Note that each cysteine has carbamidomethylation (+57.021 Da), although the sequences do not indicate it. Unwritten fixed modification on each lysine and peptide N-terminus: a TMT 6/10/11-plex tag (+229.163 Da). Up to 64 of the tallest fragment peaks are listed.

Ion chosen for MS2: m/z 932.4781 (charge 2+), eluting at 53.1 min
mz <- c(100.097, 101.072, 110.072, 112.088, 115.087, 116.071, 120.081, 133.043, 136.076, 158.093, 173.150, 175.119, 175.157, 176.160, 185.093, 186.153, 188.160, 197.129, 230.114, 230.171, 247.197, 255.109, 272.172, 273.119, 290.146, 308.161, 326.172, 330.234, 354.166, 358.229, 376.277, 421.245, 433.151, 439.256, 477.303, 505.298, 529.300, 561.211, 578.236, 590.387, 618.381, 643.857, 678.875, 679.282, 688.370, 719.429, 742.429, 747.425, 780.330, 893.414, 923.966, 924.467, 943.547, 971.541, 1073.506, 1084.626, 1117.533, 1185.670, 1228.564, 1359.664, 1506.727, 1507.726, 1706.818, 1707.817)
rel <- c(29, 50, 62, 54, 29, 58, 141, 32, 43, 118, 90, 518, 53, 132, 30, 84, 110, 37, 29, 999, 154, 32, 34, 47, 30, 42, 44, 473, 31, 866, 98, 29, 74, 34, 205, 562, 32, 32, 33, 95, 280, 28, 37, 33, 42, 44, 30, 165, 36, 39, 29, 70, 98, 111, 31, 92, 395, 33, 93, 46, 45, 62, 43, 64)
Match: QFLEE(-18.01)LLTTQCDR, 0.90
Modified residues: dehydration on E5 | Formula: C78[13C]4H131N20[15N]O26S | Calculated monoisotopic mass: 1862.9399 Da | Error: +0.9 ppm
Matched peaks: {"tag ion": 230.171, "b1": 358.229, "b2": 505.298, "y1": 175.119, "a1": 330.234, "y9": 1117.533, "b3": 618.381, "a2": 477.303, "b4": 747.425, "imm F": 120.081, "y1-NH3": 158.093, "b6": 971.541, "a6": 943.547, "a3": 590.387, "y10-H2O": 1228.564, "b7": 1084.626, "y3-NH3": 433.151, "y12 iso1": 1507.726, "imm R-NH3": 112.088, "imm Q": 101.072, "y2-NH3": 273.119, "y11": 1359.664, "y12": 1506.727, "a4": 719.429, "y7": 893.414, "y6": 780.330, "internal E(-18.01)LLT": 439.256, "y5": 679.282, "b8": 1185.670, "y4": 578.236, "imm C(cam)": 133.043, "y4-NH3": 561.211, "internal LEE(-18.01)": 354.166, "y2": 290.146, "internal TQ": 230.114, "precursor-NH3++": 923.966}

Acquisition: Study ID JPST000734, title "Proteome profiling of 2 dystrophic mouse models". Taxon: Mus musculus. The sample: strain: C57BL/6 background; material: tibialis anterior muscle; health: mixed: healthy and Duchenne muscular dystrophy models; time: 16 weeks of age; multiplexed genotypes: wild type, mdx, mdx52 (3 mice each); fraction: IEF fraction 39. The peptides result from digestion with trypsin. These are HCD spectra acquired on Q Exactive.